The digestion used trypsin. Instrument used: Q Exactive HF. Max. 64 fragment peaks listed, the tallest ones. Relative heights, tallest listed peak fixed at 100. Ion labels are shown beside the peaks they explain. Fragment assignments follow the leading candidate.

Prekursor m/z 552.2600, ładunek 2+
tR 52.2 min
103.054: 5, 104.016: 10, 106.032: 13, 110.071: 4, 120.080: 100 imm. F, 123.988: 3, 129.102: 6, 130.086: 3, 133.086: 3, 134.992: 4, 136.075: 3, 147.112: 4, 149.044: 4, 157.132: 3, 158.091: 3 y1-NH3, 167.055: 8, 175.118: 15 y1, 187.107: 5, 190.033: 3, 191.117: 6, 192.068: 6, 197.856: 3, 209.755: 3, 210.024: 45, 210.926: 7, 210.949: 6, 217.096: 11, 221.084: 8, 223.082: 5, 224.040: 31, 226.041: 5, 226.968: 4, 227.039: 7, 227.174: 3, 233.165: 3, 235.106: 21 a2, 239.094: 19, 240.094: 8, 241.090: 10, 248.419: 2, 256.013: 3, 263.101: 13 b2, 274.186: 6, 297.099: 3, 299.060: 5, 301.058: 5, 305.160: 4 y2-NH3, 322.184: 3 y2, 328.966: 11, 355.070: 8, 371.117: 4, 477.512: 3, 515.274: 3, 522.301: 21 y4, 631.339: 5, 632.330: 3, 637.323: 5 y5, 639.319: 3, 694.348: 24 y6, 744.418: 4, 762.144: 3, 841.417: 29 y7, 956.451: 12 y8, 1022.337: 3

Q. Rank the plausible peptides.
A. FDFGDSLFR 99%